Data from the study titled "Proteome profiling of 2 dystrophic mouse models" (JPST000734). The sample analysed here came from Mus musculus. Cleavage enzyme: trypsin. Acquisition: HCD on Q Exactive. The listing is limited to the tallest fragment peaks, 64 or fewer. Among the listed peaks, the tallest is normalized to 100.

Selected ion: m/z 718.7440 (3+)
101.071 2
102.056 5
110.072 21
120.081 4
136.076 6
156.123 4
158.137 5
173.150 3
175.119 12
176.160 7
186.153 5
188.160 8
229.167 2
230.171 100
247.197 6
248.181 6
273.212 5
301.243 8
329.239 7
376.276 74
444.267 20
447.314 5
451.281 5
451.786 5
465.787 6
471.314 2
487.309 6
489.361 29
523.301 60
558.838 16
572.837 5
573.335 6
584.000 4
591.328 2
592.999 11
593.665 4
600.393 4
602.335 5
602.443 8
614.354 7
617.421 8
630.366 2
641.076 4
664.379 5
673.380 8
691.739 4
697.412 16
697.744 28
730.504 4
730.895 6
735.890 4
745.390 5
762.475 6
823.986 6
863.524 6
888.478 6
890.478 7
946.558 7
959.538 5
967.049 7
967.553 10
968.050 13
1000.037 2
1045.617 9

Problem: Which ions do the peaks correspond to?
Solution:
| m/z | ion |
|---|---|
| 376.276 | y1 |
| 489.361 | y2 |
| 602.443 | y3 |
| 762.475 | y4 |
| 863.524 | y5 |
| 329.239 | b1 |
| 444.267 | b2 |
| 465.787 | b4²⁺ |
| 523.301 | b5²⁺ |
| 572.837 | b6²⁺ |
| 946.558 | y6-CH4SO |
| 301.243 | a1 |
| 697.412 | prec-CH4SO³⁺ |
| 602.335 | int(DK[+229.1629]E) |
| 102.056 | imm E |
| 230.171 | whole tag |
| 573.335 | b6²⁺ isotope |
| 697.744 | prec-CH4SO³⁺ isotope |

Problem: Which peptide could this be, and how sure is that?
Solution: [+229.1629]-VDK[+229.1629]EDVM[+15.9949]TC[+57.0215]LIK[+229.1629]
Match confidence: 99%

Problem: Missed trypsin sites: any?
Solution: 1, located after K3.

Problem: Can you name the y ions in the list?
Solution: y1, y2, y3, y4 and y5.

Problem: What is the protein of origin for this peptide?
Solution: 4'-phosphopantetheine phosphatase (Pank4, Q80YV4), residues 142 to 153.